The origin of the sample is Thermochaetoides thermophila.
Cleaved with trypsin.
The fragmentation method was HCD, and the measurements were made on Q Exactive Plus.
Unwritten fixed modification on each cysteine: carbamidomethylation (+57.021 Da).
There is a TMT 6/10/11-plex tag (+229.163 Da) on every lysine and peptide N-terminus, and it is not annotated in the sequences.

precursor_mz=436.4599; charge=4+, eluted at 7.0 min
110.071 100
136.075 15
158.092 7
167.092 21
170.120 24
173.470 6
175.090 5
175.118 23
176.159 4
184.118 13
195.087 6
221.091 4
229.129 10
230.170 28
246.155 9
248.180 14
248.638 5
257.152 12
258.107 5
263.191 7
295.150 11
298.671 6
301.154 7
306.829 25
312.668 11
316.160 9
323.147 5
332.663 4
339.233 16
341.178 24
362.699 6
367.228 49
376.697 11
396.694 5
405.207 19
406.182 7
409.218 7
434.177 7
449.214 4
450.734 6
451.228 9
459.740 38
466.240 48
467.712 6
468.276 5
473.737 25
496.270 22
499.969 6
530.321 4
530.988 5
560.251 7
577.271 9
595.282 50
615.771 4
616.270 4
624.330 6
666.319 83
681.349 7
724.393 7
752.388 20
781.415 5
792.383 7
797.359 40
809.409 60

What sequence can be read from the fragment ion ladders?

A precursor at m/z 436.4599 with charge 4+ means a neutral mass of 1741.810 Da.

We read the y series from the C-terminus, starting from water plus a proton (19.018):
y1 175.118: +156.100 = R
y2 246.155: +71.037 = A
y3 409.218: +163.063 = Y
y4 466.240: +57.022 = G
y5 595.282: +129.042 = E
y6 666.319: +71.037 = A
y7 797.359: +131.040 = M
Last y ion to MH+: 945.46 = a gap, left open

From a start of one proton (1.007), the b ions read from the N-terminal end:
b1 367.228: +366.221 = H with the terminal +229.16
b2 496.270: +129.042 = E
b3 624.330: +128.060 = Q
b4 681.349: +57.019 = G
b5 752.388: +71.039 = A
b6 809.409: +57.021 = G

Between the cleavages of b 809.409 and y 797.359, by the precursor mass: 137.06 = H

The peptide comes out as HEQGAGHMAEGYAR, calculated mass 1741.816 Da.

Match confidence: 99%
Annotation:
  175.118 y(1)
  246.155 y(2)
  409.218 y(3)
  466.240 y(4)
  595.282 y(5)
  666.319 y(6)
  797.359 y(7)
  467.712 y(8)(2+)
  560.251 y(11)(2+)
  367.228 b(1)
  184.118 b(1)(2+)
  496.270 b(2)
  248.638 b(2)(2+)
  624.330 b(3)
  312.668 b(3)(2+)
  681.349 b(4)
  341.178 b(4)(2+)
  752.388 b(5)
  376.697 b(5)(2+)
  809.409 b(6)
  405.207 b(6)(2+)
  473.737 b(7)(2+)
  316.160 b(7)(3+)
  158.092 y(1)-NH3
  229.129 y(2)-NH3
  449.214 y(4)-NH3
  577.271 y(5)-H2O
  615.771 y(12)-NH3(2+)
  332.663 b(4)-NH3(2+)
  792.383 b(6)-NH3
  396.694 b(6)-NH3(2+)
  339.233 a(1)
  468.276 a(2)
  724.393 a(5)
  781.415 a(6)
  167.092 int(GH-CO)
  195.087 int(GH)
  221.091 int(GY)
  258.107 int(EQ)
  323.147 int(GAGH)
  110.071 H immonium
  136.075 Y immonium
  230.170 tag ion
  616.270 y(12)-NH3(2+) iso1